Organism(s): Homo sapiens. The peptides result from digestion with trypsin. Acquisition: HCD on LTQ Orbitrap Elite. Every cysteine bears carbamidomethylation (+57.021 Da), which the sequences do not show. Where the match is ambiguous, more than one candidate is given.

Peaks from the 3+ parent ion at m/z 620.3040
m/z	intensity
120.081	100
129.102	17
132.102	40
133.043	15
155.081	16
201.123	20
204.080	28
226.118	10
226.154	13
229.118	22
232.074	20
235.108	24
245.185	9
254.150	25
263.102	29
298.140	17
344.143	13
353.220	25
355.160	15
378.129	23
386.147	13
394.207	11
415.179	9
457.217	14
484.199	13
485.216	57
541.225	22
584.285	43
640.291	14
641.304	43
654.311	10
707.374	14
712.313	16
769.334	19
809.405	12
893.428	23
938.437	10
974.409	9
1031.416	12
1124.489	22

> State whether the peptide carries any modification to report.
No, nothing to report.

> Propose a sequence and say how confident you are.
CAPGVVGPAEADIDFDII - 99%

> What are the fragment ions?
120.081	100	imm F
129.102	17	?
132.102	40	y1
133.043	15	a1
155.081	16	PG internal
201.123	20	DI-CO internal
204.080	28	a2
226.118	10	APG internal
226.154	13	?
229.118	22	DI internal
232.074	20	b2
235.108	24	DF-CO internal
245.185	9	y2
254.150	25	PGV internal
263.102	29	DF internal
298.140	17	PAE internal
344.143	13	DID internal
353.220	25	PGVV internal
355.160	15	GPAE internal
378.129	23	DFD internal
386.147	13	b4
394.207	11	?
415.179	9	ADID internal
457.217	14	?
484.199	13	PAEAD internal
485.216	57	b5
541.225	22	?
584.285	43	b6
640.291	14	?
641.304	43	b7
654.311	10	?
707.374	14	?
712.313	16	?
769.334	19	?
809.405	12	?
893.428	23	?
938.437	10	b10
974.409	9	?
1031.416	12	?
1124.489	22	?

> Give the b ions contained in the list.
b2, b4, b5, b6, b7 and b10.